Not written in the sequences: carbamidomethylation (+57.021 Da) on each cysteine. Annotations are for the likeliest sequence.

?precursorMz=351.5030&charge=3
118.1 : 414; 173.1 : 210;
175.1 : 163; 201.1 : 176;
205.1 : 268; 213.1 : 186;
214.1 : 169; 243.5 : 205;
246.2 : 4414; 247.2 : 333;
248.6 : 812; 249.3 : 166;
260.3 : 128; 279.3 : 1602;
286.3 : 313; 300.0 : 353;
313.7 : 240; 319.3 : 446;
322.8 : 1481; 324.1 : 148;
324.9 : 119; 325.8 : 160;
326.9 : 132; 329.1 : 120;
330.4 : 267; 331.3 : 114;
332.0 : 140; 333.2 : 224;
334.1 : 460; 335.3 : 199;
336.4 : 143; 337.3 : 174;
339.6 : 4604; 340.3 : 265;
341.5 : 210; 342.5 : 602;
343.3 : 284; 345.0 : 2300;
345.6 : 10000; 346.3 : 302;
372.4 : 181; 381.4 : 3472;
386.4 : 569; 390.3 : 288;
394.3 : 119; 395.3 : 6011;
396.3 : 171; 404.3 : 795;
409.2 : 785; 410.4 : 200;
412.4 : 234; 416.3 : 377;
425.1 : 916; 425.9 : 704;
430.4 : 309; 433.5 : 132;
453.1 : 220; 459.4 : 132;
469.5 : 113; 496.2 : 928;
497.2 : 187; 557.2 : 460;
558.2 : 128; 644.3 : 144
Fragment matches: 246.2: y2, 248.6: y4 2+, 279.3: b5 2+, 322.8: b6 2+, 345.0: b3, 345.6: precursor-H2O 3+, 395.3: b7-H2O 2+, 404.3: b7 2+, 409.2: y3, 410.4: y3 isotope, 425.1: b4-NH3, 496.2: y4, 497.2: y4 isotope, 557.2: b5, 558.2: b5 isotope
Top candidate: GRMPDSYAR
Est. probability: 99%
PTMs: none
Formula: C43H69N15O14S
Cleavages seen: 4 of 8
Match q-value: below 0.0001
Precursor neutral mass: 1051.487 Da
Residues whose order the peaks leave open: G1-M3, P4-D5, A8-R9

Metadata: The sample material stems from Magallana gigas. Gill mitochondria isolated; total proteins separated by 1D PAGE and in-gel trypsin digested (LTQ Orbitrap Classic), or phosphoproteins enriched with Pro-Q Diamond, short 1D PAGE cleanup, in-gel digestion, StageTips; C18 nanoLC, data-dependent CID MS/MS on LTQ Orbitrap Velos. Sample conditions: material: gill mitochondria; extract: phosphoprotein-enriched mitochondrial proteins. The peptides come from proteins digested with trypsin. Fragment masses are of low resolution, good to about 0.5 m/z.